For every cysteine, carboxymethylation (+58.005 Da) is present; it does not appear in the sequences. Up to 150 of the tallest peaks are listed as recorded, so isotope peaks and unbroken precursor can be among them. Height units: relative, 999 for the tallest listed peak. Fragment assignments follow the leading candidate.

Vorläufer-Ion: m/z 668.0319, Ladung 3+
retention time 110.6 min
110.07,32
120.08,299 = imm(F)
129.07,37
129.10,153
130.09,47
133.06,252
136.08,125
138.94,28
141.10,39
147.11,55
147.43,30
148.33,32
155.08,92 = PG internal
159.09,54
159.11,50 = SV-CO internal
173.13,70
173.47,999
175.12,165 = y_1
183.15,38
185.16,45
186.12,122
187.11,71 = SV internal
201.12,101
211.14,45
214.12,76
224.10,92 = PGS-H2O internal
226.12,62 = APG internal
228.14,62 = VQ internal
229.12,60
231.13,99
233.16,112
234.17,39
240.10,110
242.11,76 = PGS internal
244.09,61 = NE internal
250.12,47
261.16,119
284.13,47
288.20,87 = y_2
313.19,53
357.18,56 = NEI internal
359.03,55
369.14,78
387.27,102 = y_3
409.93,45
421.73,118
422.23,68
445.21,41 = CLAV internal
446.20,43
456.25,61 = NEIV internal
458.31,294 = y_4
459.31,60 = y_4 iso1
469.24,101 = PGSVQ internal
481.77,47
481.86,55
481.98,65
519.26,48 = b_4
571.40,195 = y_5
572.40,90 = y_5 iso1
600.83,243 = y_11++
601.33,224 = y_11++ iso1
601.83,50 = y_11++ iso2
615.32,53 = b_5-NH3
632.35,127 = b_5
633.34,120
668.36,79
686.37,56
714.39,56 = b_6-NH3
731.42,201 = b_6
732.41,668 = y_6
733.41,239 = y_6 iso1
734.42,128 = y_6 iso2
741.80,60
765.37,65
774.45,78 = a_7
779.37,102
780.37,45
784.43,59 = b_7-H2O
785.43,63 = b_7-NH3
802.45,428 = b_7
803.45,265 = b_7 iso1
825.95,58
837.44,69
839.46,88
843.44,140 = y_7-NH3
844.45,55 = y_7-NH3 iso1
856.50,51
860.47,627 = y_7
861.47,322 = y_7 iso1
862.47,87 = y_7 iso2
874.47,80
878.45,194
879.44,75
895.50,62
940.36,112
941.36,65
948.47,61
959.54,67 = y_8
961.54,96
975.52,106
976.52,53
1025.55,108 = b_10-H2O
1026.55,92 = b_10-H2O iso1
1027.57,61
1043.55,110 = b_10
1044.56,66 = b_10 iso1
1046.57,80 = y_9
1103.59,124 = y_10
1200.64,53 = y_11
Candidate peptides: {"KFNEIVAPGSVQCLAVLR": "99%"}
Monoisotopic mass: 2001.0717 Da; Precursor mass error: +1.1 ppm; Matched intensity: 56%; Backbone bonds with an ion: 14 of 17; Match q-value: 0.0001; Residues the ladder does not order: K1-E4

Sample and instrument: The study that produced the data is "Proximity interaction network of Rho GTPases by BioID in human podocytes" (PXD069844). The sample was obtained from Homo sapiens. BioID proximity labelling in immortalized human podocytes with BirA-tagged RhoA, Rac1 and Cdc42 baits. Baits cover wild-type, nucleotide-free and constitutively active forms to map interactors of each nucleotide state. Experimental condition: material: immortalized podocytes, streptavidin pulldown; treatment: BioID bait Rac1; genotype: nucleotide-free mutant. Protease for the digest: trypsin. Spectra from Orbitrap Fusion.